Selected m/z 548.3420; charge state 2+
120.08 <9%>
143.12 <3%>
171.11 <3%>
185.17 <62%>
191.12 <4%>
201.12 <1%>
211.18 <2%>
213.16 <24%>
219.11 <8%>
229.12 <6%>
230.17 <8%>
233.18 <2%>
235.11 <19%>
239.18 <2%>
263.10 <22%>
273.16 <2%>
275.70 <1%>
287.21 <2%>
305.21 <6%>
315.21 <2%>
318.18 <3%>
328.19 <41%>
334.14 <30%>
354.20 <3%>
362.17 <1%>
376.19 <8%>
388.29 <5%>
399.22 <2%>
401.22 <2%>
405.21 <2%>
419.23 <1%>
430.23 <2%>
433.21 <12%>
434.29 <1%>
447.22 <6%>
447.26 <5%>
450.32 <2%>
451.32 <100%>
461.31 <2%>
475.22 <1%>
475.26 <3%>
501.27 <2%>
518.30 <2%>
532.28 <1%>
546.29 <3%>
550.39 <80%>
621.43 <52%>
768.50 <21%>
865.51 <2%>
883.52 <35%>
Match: VIDFAVK[+304.2071]
Assignment confidence: 0.98
PTMs: a TMTpro tag on K7
Molecular formula: C46[13C]7H87N9[15N]2O13
Bonds covered: 5 of 6
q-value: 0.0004
Residues whose order the peaks leave open: V1-I2
Ion assignments: 120.08 = imm. F | 143.12 = internal AV-CO | 171.11 = internal AV | 185.17 = a_2 | 191.12 = internal FA-CO | 201.12 = internal ID-CO | 213.16 = b_2 | 219.11 = internal FA | 229.12 = internal ID | 235.11 = internal DF-CO | 263.10 = internal DF | 305.21 = intact tag | 318.18 = internal FAV | 328.19 = b_3 | 334.14 = internal DFA | 376.19 = internal IDF | 433.21 = internal DFAV | 434.29 = y_1-NH3 | 447.22 = internal IDFA | 447.26 = a_4 | 451.32 = y_1 | 475.26 = b_4 | 518.30 = a_5 | 546.29 = b_5 | 550.39 = y_2 | 621.43 = y_3 | 768.50 = y_4 | 865.51 = y_5-H2O | 883.52 = y_5

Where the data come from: Sample: Mus musculus. The study asks how mutant CHCHD10 drives metabolic rewiring and the mitochondrial integrated stress response in the heart before bioenergetic failure. Heart tissue from CHCHD10 knock-in mutant mice and wild-type controls was profiled by proteomics. The sample: material: heart. Proteins were subjected to digestion with trypsin. Instrument: Orbitrap Fusion Lumos (fragmentation by HCD).